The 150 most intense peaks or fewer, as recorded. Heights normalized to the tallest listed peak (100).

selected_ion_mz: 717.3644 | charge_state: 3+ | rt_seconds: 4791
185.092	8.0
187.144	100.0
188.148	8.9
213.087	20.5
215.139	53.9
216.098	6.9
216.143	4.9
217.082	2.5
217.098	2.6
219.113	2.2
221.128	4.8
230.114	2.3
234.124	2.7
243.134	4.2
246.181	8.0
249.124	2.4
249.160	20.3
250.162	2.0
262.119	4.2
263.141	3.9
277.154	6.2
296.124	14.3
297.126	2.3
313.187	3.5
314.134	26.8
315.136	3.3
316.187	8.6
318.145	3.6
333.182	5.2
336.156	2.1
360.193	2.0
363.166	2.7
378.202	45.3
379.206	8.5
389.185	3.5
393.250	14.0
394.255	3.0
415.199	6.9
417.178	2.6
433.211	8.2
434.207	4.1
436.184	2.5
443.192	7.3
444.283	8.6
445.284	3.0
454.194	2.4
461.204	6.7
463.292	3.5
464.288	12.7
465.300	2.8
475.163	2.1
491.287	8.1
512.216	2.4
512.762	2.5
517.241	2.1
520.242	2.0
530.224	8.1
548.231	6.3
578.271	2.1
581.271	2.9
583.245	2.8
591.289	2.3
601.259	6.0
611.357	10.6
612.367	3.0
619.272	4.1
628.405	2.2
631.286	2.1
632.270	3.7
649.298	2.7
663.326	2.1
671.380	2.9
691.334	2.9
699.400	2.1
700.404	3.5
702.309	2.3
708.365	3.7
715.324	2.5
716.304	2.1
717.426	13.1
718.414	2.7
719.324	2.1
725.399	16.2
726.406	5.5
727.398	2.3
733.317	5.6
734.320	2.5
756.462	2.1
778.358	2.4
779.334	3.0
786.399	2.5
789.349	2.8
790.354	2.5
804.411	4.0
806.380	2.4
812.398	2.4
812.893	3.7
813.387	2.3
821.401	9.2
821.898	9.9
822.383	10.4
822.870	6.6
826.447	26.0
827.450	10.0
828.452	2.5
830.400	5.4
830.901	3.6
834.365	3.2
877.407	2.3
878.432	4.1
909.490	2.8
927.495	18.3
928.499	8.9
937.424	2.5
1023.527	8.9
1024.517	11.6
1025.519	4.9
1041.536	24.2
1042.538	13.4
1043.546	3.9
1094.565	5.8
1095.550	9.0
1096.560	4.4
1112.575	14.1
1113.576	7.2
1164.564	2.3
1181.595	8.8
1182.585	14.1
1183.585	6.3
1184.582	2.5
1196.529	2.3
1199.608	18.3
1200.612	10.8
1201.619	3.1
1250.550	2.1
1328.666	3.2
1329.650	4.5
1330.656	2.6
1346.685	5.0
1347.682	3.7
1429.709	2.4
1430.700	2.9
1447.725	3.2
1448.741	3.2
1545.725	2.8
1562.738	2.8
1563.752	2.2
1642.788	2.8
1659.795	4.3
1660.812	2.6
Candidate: TIYIPDTFSANTTNFAFVK
Estimated probability: 99%
Mods: none
Chemical formula: C101H148N22O30
Theoretical neutral mass: 2149.0732 Da
Precursor mass error: -0.8 ppm
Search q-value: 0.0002
Taxon: Segatella baroniae
Ion assignments:
- 185.092: int(PD-CO)
- 187.144: a(2)
- 188.148: a(2) isotope
- 213.087: int(PD)
- 215.139: b(2)
- 216.098: int(NT)
- 216.143: b(2) isotope
- 217.082: int(DT)
- 219.113: int(FA)
- 221.128: int(TF-CO)
- 234.124: int(NF-CO)
- 246.181: y(2)
- 249.124: int(TF)
- 249.160: int(IY-CO)
- 250.162: int(IY-CO) isotope
- 262.119: int(NF)
- 277.154: int(IY)
- 296.124: int(PDT-H2O)
- 297.126: int(PDT-H2O) isotope
- 314.134: int(PDT)
- 315.136: int(PDT) isotope
- 318.145: int(TFS-H2O)
- 336.156: int(TFS)
- 360.193: b(3)-H2O
- 363.166: int(TNF)
- 378.202: b(3)
- 379.206: b(3) isotope
- 393.250: y(3)
- 394.255: y(3) isotope
- 434.207: int(TNFA)
- 461.204: int(PDTF)
- 463.292: a(4)
- 464.288: y(4)
- 491.287: b(4)
- 512.762: y(9)-NH3++
- 611.357: y(5)
- 619.272: int(PDTFSA)
- 708.365: y(6)-NH3
- 725.399: y(6)
- 726.406: y(6) isotope
- 786.399: b(7)-H2O
- 804.411: b(7)
- 821.401: y(15)-H2O++
- 821.898: y(15)-H2O++ isotope
- 826.447: y(7)
- 827.450: y(7) isotope
- 828.452: y(7) 2nd isotope
- 830.400: y(15)++
- 830.901: y(15)++ isotope
- 878.432: y(16)-NH3++
- 909.490: y(8)-H2O
- 927.495: y(8)
- 928.499: y(8) isotope
- 1023.527: y(9)-H2O
- 1024.517: y(9)-NH3
- 1025.519: y(9)-NH3 isotope
- 1041.536: y(9)
- 1042.538: y(9) isotope
- 1043.546: y(9) 2nd isotope
- 1094.565: y(10)-H2O
- 1095.550: y(10)-NH3
- 1096.560: y(10)-NH3 isotope
- 1112.575: y(10)
- 1113.576: y(10) isotope
- 1181.595: y(11)-H2O
- 1182.585: y(11)-NH3
- 1183.585: y(11)-NH3 isotope
- 1184.582: y(11)-NH3 2nd isotope
- 1199.608: y(11)
- 1200.612: y(11) isotope
- 1201.619: y(11) 2nd isotope
- 1328.666: y(12)-H2O
- 1329.650: y(12)-NH3
- 1330.656: y(12)-NH3 isotope
- 1346.685: y(12)
- 1347.682: y(12) isotope
- 1429.709: y(13)-H2O
- 1430.700: y(13)-NH3
- 1447.725: y(13)
- 1545.725: y(14)-NH3
- 1562.738: y(14)
- 1563.752: y(14) isotope
- 1642.788: y(15)-NH3
- 1659.795: y(15)
- 1660.812: y(15) isotope

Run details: Material from Segatella baroniae B14 was analysed. Sample conditions: strain: B14; material: cells; medium: M2-B. For digestion, trypsin was used. Acquisition details: instrument Q Exactive HF, fragmentation HCD.